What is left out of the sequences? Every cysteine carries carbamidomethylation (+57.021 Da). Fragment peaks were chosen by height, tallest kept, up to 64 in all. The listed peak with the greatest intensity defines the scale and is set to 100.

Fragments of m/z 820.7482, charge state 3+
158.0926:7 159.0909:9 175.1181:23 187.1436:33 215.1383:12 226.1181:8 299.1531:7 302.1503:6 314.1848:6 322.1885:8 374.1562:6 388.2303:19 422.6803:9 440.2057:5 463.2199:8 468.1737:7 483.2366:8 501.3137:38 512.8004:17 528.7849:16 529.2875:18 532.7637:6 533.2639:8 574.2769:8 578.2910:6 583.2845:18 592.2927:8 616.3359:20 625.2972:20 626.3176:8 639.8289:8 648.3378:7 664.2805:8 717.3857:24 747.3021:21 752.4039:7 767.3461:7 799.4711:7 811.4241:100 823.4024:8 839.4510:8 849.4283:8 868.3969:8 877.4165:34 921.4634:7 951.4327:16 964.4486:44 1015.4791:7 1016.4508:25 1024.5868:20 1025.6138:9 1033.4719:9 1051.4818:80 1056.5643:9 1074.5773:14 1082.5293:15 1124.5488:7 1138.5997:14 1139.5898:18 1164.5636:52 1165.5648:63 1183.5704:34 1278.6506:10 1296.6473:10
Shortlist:
* TLTWLHSDQTILSSCTDIGGVR (confidence 99%)
Error: +4.6 ppm | Matched intensity: 55% | Backbone bonds with an ion: 13 of 21 | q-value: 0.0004
Fragment assignments: 158.0926 y1-17; 159.0909 Imm-W; 175.1181 y1; 187.1436 a2; 215.1383 b2; 314.1848 y3-17; 388.2303 y4; 501.3137 y5; 532.7637 b9-18^2; 533.2639 b9-18^2+i; 574.2769 y11-17^2; 583.2845 b10-18^2; 592.2927 b10^2; 616.3359 y6; 639.8289 b11-18^2; 717.3857 y7; 752.4039 b6; 877.4165 y8; 964.4486 y9; 1033.4719 y10-18; 1051.4818 y10; 1082.5293 b9; 1164.5636 y11; 1165.5648 b10-18; 1183.5704 b10; 1278.6506 b11-18; 1296.6473 b11

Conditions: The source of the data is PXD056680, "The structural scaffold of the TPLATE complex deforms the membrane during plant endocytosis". Organism: Arabidopsis thaliana. Cleavage enzyme: trypsin.